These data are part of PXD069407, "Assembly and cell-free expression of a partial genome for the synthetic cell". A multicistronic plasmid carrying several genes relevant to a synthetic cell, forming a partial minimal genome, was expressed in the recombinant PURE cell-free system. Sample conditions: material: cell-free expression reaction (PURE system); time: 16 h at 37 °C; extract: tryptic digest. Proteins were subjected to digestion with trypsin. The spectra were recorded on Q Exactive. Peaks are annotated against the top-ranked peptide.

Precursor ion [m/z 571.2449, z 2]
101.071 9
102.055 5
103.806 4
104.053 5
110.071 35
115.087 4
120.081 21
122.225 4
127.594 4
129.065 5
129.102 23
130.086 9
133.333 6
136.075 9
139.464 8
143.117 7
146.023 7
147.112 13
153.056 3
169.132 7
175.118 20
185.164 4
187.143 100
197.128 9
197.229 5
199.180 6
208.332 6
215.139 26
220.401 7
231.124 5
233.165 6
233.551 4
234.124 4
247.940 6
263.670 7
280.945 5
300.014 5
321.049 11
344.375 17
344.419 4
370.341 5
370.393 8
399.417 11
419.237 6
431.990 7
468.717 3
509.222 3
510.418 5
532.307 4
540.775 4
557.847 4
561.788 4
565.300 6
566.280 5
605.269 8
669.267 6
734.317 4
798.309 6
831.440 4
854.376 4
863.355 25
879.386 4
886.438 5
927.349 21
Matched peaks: 102.055: imm. E, 104.053: imm. M, 175.118: y1, 187.143: a2, 197.128: b2-H2O, 215.139: b2, 605.269: y5-CH4SO, 669.267: y5, 798.309: y6, 863.355: y7-CH4SO, 927.349: y7
Best hit: TLEESM(ox)EMR
Probability: 0.50
Also possible: TLEESMEM(ox)R (prob. 0.45)